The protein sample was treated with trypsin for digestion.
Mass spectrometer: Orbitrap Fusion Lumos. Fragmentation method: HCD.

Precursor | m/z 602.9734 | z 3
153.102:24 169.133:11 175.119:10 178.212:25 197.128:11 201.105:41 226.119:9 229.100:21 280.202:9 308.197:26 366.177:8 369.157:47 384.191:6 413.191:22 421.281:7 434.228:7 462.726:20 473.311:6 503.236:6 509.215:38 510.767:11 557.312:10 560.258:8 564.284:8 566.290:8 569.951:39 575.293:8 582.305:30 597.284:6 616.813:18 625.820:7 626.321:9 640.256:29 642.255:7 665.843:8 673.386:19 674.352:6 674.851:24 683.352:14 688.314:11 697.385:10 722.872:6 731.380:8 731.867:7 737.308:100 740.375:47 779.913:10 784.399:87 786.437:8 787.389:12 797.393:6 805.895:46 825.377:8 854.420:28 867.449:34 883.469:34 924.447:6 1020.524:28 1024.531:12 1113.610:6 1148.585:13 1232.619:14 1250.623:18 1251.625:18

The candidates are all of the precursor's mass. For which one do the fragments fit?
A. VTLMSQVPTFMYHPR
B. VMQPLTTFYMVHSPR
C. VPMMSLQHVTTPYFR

Best fit: C
Matches among the b and y ions: 2 for A, 2 for B and 16 for C.

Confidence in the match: almost certain
Fragment assignments: a2 (169.133) | y1 (175.119) | b2 (197.128) | y6-NH3++ (384.191) | b8++ (462.726) | y8++ (510.767) | y14+++ (569.951) | y4 (582.305) | y11-H2O++ (665.843) | y11++ (674.851) | y5 (683.352) | int. PMMSLQ (688.314) | y12-NH3++ (731.867) | y12++ (740.375) | y6 (784.399) | b7 (787.389) | y13++ (805.895) | y14++ (854.420) | y7 (883.469) | b8 (924.447) | y8 (1020.524) | y9 (1148.585)
Probably mixed in: DHLHGPPLPQGTPPLLPMSC[+57.0215]SR, charge 4, m/z 602.56; its peaks: b3 (366.177) | b4 (503.236) | y4 (509.215) | b5 (560.258) | y5 (640.256) | y6 (737.308) | b8 (867.449) | b12 (1250.623)